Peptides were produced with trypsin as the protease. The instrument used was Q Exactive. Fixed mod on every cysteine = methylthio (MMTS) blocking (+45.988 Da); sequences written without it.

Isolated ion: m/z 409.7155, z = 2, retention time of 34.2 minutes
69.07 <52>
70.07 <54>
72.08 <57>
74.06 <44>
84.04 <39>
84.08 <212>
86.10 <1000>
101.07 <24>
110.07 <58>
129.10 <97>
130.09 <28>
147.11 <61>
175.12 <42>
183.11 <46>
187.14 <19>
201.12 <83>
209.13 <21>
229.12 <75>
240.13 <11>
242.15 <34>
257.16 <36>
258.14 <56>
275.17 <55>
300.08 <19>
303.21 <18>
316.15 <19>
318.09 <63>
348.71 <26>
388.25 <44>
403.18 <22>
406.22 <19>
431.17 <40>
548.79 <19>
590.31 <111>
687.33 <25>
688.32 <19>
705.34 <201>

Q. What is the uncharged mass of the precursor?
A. Result 817.416 Da; calc: (m/z − 1.00728) × 2.

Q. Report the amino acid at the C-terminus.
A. K, that is, lysine.

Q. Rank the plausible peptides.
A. IDSDLQK (confident)

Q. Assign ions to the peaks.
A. y1 = 147.11 | y2 = 275.17 | y3 = 388.25 | y5 = 590.31 | y6 = 705.34 | b2 = 229.12 | b3 = 316.15 | b4 = 431.17 | y1-H2O = 129.10 | y1-NH3 = 130.09 | y2-H2O = 257.16 | y2-NH3 = 258.14 | y6-H2O = 687.33 | a2 = 201.12 | a4 = 403.18 | internal-LQ = 242.15 | internal-DSD-H2O = 300.08 | internal-DSD = 318.09 | immonium Q-NH3 = 84.04 | immonium K-NH3 = 84.08 | immonium L/I = 86.10 | immonium Q = 101.07

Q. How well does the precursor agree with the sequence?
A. We calculate m/z 409.7164, so the error is -2.1 ppm.

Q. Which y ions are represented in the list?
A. y1, y2, y3, y5 and y6.

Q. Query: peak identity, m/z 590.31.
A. The peak at m/z 590.31 is the ion y5, which here means the last 5 residues (SDLQK), charge 1+.

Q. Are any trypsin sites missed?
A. No missed sites.